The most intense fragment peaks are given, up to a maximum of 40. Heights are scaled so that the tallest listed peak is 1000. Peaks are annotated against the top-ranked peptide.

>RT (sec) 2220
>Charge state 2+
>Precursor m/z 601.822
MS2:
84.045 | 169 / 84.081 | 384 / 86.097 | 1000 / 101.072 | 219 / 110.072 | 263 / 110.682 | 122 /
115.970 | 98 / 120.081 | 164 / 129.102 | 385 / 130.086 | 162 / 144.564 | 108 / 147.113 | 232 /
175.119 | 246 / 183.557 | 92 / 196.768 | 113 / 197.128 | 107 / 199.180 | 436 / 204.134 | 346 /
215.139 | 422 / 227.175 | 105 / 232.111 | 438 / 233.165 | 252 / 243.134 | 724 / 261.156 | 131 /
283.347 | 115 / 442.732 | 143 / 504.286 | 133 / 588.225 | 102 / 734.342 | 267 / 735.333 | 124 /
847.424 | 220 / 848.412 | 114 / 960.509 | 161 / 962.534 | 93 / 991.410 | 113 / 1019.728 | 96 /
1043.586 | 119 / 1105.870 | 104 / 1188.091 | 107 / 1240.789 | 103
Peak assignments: y1 +K = 147.113; y4 +NSR = 504.286; y6 +DD = 734.342; y7 +L = 847.424; y8 +L = 960.509; b2 +LE = 243.134; y1-H2O = 129.102; y1-NH3 = 130.086; a2 = 215.139; immonium E-H2O = 84.045; immonium K-NH3 = 84.081; immonium L/I = 86.097
Match: LELLDDNSRK (confidence 99%)
PTMs: none | Theoretical neutral mass: 1201.6303 Da | Bonds covered: 5 of 9 | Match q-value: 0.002 | Residues the ladder does not order: L1-E2, N7-R9

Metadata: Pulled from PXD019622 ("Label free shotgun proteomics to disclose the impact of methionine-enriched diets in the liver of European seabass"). The sample material stems from Dicentrarchus labrax. Conditions of this sample: material: liver; time: 85 days of feeding. Digest: trypsin. Instrument of acquisition: Q Exactive.